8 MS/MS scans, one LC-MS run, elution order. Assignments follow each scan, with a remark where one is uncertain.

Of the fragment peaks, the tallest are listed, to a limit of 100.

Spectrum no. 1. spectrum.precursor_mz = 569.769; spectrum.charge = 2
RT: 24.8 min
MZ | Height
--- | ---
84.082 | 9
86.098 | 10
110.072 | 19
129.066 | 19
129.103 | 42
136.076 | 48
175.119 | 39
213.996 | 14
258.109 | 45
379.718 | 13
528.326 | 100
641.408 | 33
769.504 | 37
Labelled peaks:
| m/z | ion |
|---|---|
| 129.066 | b2 |
| 175.119 | y1 |
| 258.109 | b3 |
Hits:
* GAESNFQMVR [toss-up, 40%]
Observed mass: 1137.523 Da

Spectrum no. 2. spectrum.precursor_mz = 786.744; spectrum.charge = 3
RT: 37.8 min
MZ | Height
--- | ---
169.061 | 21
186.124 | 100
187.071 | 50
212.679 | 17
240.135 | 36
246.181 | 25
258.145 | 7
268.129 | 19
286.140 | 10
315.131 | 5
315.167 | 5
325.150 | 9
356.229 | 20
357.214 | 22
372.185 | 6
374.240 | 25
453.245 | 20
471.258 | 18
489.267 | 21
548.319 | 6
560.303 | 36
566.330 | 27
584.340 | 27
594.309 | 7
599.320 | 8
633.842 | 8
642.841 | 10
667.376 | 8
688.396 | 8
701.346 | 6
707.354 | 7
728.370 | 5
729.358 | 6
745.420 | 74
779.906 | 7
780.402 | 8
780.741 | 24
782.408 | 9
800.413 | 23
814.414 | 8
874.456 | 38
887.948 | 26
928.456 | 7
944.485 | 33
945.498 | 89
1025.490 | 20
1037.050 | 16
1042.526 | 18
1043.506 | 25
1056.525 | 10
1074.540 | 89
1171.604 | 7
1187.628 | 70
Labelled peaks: none
Hits: no peptide assigned
Observed mass: 2357.210 Da

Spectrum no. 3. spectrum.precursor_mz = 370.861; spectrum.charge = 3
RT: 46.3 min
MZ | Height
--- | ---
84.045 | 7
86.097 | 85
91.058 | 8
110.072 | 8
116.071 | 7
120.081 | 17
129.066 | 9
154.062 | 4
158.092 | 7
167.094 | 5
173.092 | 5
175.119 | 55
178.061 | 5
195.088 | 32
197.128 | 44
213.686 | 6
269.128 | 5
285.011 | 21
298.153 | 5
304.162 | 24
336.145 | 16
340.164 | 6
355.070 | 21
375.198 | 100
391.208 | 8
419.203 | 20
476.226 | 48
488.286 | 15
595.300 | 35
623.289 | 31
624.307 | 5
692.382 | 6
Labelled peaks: none
Hits: no peptide assigned
Observed mass: 1109.561 Da

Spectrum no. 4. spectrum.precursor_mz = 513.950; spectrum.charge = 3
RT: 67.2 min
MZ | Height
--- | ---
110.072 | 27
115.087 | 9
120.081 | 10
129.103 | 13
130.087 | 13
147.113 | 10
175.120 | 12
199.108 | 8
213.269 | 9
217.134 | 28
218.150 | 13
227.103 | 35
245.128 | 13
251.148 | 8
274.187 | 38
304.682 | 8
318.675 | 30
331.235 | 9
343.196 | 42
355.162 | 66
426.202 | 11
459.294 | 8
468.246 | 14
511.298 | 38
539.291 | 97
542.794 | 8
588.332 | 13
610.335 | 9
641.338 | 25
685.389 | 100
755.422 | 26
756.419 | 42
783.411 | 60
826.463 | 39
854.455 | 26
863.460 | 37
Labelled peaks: none
Hits: unknown
Observed mass: 1538.828 Da

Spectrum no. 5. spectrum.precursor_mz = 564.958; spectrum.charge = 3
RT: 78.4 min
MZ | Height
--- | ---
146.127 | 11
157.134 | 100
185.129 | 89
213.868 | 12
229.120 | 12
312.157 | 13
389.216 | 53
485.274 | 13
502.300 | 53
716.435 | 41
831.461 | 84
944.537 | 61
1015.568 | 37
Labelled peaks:
| m/z | ion |
|---|---|
| 389.216 | y3 |
| 485.274 | y4-NH3 |
| 502.300 | y4 |
Hits:
* VDTWVSDAAVFLVDR [toss-up, 60%]
Observed mass: 1691.852 Da

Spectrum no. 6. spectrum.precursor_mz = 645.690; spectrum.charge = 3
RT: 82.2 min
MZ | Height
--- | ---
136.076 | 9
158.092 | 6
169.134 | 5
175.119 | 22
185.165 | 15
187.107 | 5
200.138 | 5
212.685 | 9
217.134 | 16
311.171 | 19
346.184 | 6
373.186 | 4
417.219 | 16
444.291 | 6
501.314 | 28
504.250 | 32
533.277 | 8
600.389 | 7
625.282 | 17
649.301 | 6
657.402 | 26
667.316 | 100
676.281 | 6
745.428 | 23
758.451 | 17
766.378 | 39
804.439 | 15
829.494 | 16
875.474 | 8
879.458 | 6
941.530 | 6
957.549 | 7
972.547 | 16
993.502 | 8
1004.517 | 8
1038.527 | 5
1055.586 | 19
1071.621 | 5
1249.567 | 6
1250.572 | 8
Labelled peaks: none
Hits: no confident match
Observed mass: 1934.048 Da

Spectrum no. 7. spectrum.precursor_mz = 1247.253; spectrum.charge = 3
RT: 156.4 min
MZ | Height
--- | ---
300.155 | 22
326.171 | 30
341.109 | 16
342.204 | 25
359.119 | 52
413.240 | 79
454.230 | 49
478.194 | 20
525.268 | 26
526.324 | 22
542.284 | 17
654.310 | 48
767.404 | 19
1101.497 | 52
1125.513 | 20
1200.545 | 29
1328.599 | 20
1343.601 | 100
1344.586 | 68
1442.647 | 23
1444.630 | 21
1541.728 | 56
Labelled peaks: none
Hits: none found
Observed mass: 3738.737 Da

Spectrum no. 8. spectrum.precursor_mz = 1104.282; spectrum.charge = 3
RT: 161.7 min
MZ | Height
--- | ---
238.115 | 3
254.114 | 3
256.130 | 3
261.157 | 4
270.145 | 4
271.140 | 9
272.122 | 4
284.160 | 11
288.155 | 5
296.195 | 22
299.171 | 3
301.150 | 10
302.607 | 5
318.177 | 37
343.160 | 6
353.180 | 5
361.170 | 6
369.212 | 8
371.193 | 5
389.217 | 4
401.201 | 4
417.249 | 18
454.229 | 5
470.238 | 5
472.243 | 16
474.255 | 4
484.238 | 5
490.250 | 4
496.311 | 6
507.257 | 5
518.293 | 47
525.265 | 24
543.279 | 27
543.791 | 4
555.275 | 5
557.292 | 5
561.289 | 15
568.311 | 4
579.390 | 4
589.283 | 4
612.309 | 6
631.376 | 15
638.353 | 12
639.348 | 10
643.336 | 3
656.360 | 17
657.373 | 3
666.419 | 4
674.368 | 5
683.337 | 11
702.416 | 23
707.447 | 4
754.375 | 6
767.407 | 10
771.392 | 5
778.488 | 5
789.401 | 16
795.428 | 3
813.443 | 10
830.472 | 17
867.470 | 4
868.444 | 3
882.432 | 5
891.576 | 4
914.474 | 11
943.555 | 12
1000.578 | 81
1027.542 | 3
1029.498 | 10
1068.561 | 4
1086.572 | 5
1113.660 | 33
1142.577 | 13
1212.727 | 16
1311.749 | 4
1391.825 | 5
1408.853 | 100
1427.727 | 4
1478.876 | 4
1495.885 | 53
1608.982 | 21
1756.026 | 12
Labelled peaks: none
Hits: none found
Observed mass: 3309.824 Da

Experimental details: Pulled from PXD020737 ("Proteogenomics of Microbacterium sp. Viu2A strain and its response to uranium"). Sample from Microbacterium sp. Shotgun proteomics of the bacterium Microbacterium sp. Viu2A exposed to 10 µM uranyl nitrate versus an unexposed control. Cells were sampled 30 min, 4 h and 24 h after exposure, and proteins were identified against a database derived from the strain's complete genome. Sample conditions: strain: Viu2A. Proteolytic enzyme: trypsin. What were the spectra measured on? Q Exactive HF.